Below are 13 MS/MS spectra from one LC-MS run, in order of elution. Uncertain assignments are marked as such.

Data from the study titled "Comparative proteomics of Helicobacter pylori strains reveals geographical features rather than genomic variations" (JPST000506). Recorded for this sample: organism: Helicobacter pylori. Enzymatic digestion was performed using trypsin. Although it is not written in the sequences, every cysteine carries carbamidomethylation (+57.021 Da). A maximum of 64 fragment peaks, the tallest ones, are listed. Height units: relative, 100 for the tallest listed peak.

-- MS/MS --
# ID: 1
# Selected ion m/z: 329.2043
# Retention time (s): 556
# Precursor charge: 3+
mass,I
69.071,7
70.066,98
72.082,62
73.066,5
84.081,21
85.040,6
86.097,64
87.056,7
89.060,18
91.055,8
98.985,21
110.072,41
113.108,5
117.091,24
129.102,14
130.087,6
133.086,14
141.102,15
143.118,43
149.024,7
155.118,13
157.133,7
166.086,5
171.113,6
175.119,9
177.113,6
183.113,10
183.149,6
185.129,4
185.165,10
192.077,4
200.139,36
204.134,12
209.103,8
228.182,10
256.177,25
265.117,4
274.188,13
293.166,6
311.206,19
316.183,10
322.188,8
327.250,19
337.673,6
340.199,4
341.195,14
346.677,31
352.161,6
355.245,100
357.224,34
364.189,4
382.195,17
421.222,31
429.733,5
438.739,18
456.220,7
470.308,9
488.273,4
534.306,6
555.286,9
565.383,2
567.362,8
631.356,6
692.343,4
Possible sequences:
#1 RVVPIM[+15.9949]VR: near certain, 99%
Mods: oxidation on M6
Chemical formula: C43H80N14O10S
Backbone bonds with an ion: 6 of 7
Organism: Helicobacter pylori
Residues the ladder does not order: R1-V2
Identified fragments: 355.245 [b3]; 70.066 [imm. P]; 86.097 [imm. L/I]; 72.082 [imm. V]; 357.224 [y3-CH4SO]; 421.222 [y3]; 256.177 [b2]; 327.250 [a3]; 274.188 [y2]; 316.183 [y5++]; 228.182 [a2]; 175.119 [y1]; 470.308 [y4-CH4SO]; 567.362 [y5-CH4SO]; 534.306 [y4]; 631.356 [y5]; 565.383 [b5]

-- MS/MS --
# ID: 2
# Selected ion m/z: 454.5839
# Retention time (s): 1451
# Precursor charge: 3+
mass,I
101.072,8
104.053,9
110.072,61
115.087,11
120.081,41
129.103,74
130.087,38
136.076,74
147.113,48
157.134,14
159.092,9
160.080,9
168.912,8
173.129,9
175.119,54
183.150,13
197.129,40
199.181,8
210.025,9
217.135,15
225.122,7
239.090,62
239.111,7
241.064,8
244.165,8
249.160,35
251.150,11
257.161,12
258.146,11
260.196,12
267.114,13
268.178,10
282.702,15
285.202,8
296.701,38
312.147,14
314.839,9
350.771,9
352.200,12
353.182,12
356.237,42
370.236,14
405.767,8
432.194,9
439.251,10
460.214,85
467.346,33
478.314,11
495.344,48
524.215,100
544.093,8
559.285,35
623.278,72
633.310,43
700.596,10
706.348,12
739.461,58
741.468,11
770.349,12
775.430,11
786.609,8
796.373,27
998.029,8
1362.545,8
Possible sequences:
#1 KRPIPFVSM[+15.9949]DR: toss-up, 50%
#2 KRPLPFVSM[+15.9949]DR: toss-up, 50%
Identified fragments, assuming the first: 524.215 [y4]; 460.214 [y4-CH4SO]; 623.278 [y5]; 739.461 [b6]; 175.119 [y1]; 495.344 [b4]; 120.081 [imm. F]; 296.701 [b5++]; 559.285 [y5-CH4SO]; 467.346 [a4]; 312.147 [y5++]; 370.236 [b6++]; 770.349 [y6]; 478.314 [b4-NH3]; 268.178 [b2-NH3]; 104.053 [imm. M]; 285.202 [b2]

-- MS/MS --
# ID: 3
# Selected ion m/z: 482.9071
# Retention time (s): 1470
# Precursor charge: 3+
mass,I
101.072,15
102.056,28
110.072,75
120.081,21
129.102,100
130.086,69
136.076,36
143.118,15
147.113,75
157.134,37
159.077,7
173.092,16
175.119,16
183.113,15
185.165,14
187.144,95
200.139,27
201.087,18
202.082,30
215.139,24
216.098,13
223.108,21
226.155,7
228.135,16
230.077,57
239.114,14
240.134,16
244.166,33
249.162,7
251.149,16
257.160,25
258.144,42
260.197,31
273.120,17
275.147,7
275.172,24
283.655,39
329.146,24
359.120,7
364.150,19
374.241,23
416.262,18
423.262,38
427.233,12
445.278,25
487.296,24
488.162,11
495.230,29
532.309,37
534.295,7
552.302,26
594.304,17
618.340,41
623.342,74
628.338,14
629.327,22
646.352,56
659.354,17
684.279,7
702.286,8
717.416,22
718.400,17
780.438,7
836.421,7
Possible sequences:
#1 TLNDEEVNSAVQK: near certain, 99%
Mods: none
Chemical formula: C59H99N17O25
Backbone bonds with an ion: 7 of 12
Organism: Helicobacter pylori
Residues the ladder does not order: T1-L2, N3-V7
Identified fragments: 129.102 [y1-H2O]; 187.144 [a2]; 147.113 [y1]; 130.086 [y1-NH3]; 646.352 [y6]; 258.144 [y2-NH3]; 532.309 [y5]; 102.056 [imm. E]; 445.278 [y4]; 257.160 [y2-H2O]; 275.172 [y2]; 215.139 [b2]; 374.241 [y3]; 629.327 [y6-NH3]; 273.120 [int(NSA)]; 101.072 [imm. Q]; 628.338 [y6-H2O]; 488.162 [int(NDEE)]; 684.279 [b6-H2O]; 359.120 [int(NDE)]

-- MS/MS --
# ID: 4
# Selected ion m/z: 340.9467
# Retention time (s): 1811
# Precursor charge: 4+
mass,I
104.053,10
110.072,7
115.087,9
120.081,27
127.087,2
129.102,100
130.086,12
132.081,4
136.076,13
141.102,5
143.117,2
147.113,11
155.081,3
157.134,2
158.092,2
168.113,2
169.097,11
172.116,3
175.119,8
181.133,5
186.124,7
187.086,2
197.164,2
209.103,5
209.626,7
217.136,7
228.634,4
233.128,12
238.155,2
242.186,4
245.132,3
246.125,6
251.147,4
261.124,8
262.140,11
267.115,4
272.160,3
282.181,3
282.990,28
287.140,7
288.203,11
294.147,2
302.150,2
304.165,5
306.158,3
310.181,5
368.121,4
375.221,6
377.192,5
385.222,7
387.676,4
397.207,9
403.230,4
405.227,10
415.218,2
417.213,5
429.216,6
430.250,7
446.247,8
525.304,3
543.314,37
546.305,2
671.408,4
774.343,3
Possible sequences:
#1 GKPYMLKPALDK: near certain, 99%
Mods: none
Chemical formula: C63H105N15O16S
Backbone bonds with an ion: 6 of 11
Organism: Helicobacter pylori
Residues the ladder does not order: G1-K2, P3-L6, P8-A9
Identified fragments: 129.102 [y1-H2O]; 543.314 [y5]; 136.076 [imm. Y]; 130.086 [y1-NH3]; 169.097 [b2-NH3]; 262.140 [y2]; 147.113 [y1]; 104.053 [imm. M]; 397.207 [int(PALD)]; 186.124 [b2]; 429.216 [b4-NH3]; 375.221 [y3]; 671.408 [y6]; 525.304 [y5-H2O]; 272.160 [y5++]; 282.181 [int(PAL)]; 168.113 [b2-H2O]

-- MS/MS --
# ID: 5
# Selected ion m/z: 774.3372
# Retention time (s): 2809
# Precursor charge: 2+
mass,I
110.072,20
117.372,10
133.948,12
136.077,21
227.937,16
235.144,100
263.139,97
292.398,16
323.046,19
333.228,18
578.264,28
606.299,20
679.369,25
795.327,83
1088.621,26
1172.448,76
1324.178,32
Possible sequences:
#1 VYIETM[+15.9949]GCAMNSR: very likely, 90%
Mods: oxidation on M6
Chemical formula: C62H102N18O22S3
Backbone bonds with an ion: 4 of 12
Organism: Helicobacter pylori
Residues the ladder does not order: V1-Y2, E4-M6, G7-C8, A9-R13
Identified fragments: 235.144 [a2]; 263.139 [b2]; 795.327 [y7]; 1172.448 [y10]; 578.264 [y5]; 136.077 [imm. Y]

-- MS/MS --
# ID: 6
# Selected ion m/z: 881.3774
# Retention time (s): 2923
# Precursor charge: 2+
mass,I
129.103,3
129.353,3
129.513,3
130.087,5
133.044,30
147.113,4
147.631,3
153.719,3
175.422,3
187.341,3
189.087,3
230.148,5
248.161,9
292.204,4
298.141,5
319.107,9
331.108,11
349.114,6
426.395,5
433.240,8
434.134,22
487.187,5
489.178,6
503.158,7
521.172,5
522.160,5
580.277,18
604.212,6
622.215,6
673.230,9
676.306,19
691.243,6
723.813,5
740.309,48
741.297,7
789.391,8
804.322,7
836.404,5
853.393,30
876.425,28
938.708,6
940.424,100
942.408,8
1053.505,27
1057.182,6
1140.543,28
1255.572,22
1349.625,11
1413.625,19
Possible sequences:
#1 TSCGTDSLSLCM[+15.9949]NATK: near certain, 99%
Mods: oxidation on M12
Chemical formula: C67H116N20O29S3
Backbone bonds with an ion: 12 of 15
Organism: Helicobacter pylori
Residues the ladder does not order: T1-S2, G4-T5, N13-A14
Identified fragments: 940.424 [y8]; 740.309 [y6]; 853.393 [y7]; 133.044 [imm. C(cam)]; 1140.543 [y10]; 876.425 [y8-CH4SO]; 1053.505 [y9]; 434.134 [int(CGTD)]; 1255.572 [y11]; 1413.625 [y13]; 676.306 [y6-CH4SO]; 580.277 [y5]; 331.108 [b3-H2O]; 319.107 [int(CGT)]; 248.161 [y2]; 789.391 [y7-CH4SO]; 433.240 [y4]; 804.322 [b8-H2O]; 489.178 [b5-H2O]; 349.114 [b3]; 691.243 [b7-H2O]; 622.215 [b6]; 604.212 [b6-H2O]; 230.148 [y2-H2O]; 130.087 [y1-NH3]; 147.113 [y1]; 129.103 [y1-H2O]; 189.087 [b2]

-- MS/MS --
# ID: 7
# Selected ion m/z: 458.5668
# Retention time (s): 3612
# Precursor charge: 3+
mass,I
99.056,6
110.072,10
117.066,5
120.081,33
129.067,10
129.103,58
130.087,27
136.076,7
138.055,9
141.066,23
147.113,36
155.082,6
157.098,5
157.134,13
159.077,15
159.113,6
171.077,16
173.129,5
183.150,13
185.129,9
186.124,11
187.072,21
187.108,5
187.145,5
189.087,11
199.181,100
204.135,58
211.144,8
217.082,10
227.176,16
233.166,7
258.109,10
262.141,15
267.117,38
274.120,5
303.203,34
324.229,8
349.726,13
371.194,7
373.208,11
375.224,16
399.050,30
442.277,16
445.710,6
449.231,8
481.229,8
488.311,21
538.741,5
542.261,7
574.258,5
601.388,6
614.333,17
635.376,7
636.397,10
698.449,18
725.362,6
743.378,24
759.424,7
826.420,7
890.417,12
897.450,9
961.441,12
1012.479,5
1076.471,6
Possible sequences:
#1 IIADLSQDGANEK: likely, 75%
Identified fragments: 199.181 [a2]; 129.103 [y1-H2O]; 147.113 [y1]; 130.087 [y1-NH3]; 227.176 [b2]; 961.441 [y9]; 481.229 [y9++]; 1076.471 [y10]; 574.258 [y11++]; 538.741 [y10++]

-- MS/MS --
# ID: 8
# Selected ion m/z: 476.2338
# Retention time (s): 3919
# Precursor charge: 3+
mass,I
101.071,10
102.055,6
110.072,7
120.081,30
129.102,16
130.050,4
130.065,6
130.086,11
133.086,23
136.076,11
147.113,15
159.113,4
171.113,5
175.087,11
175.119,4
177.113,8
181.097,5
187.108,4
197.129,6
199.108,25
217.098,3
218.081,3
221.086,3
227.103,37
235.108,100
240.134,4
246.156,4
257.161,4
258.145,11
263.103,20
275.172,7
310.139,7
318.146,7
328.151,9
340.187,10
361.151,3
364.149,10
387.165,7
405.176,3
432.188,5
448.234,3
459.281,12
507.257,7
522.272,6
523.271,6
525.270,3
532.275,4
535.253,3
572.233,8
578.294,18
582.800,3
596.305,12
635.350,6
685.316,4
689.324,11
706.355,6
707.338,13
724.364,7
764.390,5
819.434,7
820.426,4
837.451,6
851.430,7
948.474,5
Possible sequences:
#1 SFENQIIEFDGK: likely, 80%
Identified fragments: 235.108 [b2]; 120.081 [imm. F]; 129.102 [y1-H2O]; 147.113 [y1]; 130.086 [y1-NH3]; 364.149 [b3]; 101.071 [imm. Q]; 102.055 [imm. E]; 523.271 [y9-H2O++]; 532.275 [y9++]; 187.108 [y2-NH3]; 217.098 [b2-H2O]

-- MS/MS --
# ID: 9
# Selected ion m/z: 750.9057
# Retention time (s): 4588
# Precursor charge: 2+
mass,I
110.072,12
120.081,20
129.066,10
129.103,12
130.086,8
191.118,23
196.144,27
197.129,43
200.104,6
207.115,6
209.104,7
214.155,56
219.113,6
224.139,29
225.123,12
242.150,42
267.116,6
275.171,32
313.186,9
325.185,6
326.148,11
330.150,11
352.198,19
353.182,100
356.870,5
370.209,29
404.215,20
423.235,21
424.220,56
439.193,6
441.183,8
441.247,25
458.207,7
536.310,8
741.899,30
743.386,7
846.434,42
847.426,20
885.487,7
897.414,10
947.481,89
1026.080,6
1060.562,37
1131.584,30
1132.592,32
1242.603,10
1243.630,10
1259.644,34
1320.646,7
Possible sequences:
#1 QLQAITSQNLEGAK: near certain, 99%
Mods: none
Chemical formula: C63H109N19O23
Backbone bonds with an ion: 7 of 13
Residues the ladder does not order: Q1-L2, S7-L10, G12-K14
Identified fragments: 353.182 [b3-NH3]; 947.481 [y9]; 214.155 [a2]; 424.220 [b4-NH3]; 846.434 [y8]; 242.150 [b2]; 1060.562 [y10]; 1259.644 [y12]; 275.171 [y3]; 741.899 [precursor-H2O++]; 224.139 [b2-H2O]; 370.209 [b3]; 441.247 [b4]; 423.235 [b4-H2O]; 404.215 [y4]; 352.198 [b3-H2O]; 129.103 [y1-H2O]; 225.123 [b2-NH3]; 129.066 [int(GA)]; 313.186 [int(LQA)]; 130.086 [y1-NH3]; 200.104 [int(QA)]

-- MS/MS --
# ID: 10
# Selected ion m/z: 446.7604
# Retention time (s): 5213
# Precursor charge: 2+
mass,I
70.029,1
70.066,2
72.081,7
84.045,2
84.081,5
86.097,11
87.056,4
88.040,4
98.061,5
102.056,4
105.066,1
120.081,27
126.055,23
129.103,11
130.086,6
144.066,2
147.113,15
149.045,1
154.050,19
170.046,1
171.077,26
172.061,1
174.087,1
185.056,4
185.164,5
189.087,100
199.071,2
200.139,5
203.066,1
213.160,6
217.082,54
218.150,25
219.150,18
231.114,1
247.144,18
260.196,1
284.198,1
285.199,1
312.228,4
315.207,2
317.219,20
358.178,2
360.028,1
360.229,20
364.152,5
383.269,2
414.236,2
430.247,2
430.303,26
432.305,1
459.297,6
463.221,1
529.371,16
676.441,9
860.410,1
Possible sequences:
#1 SEFVLVAK: near certain, 99%
Mods: none
Chemical formula: C42H69N9O12
Backbone bonds with an ion: 6 of 7
Organism: Helicobacter pylori
Residues the ladder does not order: S1-E2
Identified fragments: 189.087 [a2]; 217.082 [b2]; 120.081 [imm. F]; 430.303 [y4]; 218.150 [y2]; 317.219 [y3]; 360.229 [int(FVL)]; 247.144 [int(FV)]; 219.150 [int(FV-CO)]; 529.371 [y5]; 147.113 [y1]; 129.103 [y1-H2O]; 86.097 [imm. L/I]; 676.441 [y6]; 72.081 [imm. V]; 213.160 [int(VL)]; 459.297 [int(FVLV)]; 130.086 [y1-NH3]; 200.139 [y2-H2O]; 364.152 [b3]; 84.081 [imm. K-NH3]; 185.164 [int(VL-CO)]; 102.056 [imm. E]; 312.228 [int(VLV)]; 199.071 [b2-H2O]; 383.269 [int(VLVA)]; 84.045 [imm. E-H2O]; 463.221 [b4]; 284.198 [int(LVA)]

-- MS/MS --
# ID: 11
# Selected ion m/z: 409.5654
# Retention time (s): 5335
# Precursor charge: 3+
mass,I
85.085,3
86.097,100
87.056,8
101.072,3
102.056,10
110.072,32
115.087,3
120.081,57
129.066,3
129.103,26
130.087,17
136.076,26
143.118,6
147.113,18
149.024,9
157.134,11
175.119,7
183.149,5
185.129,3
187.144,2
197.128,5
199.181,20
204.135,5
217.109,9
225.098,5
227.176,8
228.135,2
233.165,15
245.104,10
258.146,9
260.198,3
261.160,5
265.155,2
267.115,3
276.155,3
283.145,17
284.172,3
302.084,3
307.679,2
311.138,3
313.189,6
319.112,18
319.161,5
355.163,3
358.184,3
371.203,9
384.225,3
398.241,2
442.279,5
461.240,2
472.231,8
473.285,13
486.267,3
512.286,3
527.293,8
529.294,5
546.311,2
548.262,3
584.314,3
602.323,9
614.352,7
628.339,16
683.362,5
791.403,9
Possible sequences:
#1 AIQAQIEGQLR: near certain, 99%
Mods: none
Chemical formula: C52H91N17O17
Backbone bonds with an ion: 7 of 10
Residues the ladder does not order: A1-I2, G8-L10
Identified fragments: 86.097 [imm. L/I]; 473.285 [y4]; 157.134 [a2]; 102.056 [imm. E]; 602.323 [y5]; 175.119 [y1]; 313.189 [b3]; 185.129 [b2]; 584.314 [y5-H2O]; 101.072 [imm. Q]; 512.286 [b5]; 384.225 [b4]

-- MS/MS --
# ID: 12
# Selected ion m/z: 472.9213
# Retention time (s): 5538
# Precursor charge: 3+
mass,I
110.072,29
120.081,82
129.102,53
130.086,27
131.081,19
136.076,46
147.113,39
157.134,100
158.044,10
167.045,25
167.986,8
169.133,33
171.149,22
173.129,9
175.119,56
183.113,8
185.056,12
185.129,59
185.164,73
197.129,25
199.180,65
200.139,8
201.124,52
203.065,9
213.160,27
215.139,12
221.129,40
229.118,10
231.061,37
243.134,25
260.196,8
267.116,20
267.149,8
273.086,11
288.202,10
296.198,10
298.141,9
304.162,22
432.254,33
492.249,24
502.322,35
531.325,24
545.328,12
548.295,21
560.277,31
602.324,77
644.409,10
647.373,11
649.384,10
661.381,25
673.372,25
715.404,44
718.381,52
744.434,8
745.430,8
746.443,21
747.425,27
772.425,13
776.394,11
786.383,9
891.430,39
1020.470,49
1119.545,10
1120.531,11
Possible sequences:
#1 IAIVEDDINMRK: near certain, 99%
Mods: none
Chemical formula: C60H105N17O20S
Backbone bonds with an ion: 7 of 11
Organism: Helicobacter pylori
Residues the ladder does not order: I1-A2, N9-R11
Identified fragments: 157.134 [a2]; 185.129 [b2]; 129.102 [y1-H2O]; 1020.470 [y8]; 147.113 [y1]; 891.430 [y7]; 560.277 [y9++]; 130.086 [y1-NH3]; 661.381 [y5]; 548.295 [y4]; 1119.545 [y9]

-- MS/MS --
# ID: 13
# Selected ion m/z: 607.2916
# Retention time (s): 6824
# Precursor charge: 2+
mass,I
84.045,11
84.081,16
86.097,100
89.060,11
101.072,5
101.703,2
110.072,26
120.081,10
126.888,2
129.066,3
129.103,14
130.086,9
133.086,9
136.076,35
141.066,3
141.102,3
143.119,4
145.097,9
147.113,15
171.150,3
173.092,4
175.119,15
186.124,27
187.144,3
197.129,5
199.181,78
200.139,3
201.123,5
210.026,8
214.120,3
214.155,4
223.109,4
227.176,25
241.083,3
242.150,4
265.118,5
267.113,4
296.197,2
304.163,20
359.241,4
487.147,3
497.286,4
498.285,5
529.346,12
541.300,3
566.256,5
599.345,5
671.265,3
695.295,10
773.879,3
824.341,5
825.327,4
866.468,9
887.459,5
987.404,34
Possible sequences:
#1 IIYEEFDER: near certain, 99%
Mods: none
Chemical formula: C55H80N12O19
Backbone bonds with an ion: 6 of 8
Residues the ladder does not order: F6-D7
Identified fragments: 86.097 [imm. L/I]; 199.181 [a2]; 136.076 [imm. Y]; 987.404 [y7]; 227.176 [b2]; 304.163 [y2]; 175.119 [y1]; 84.045 [imm. E-H2O]; 120.081 [imm. F]; 695.295 [y5]; 566.256 [y4]; 824.341 [y6]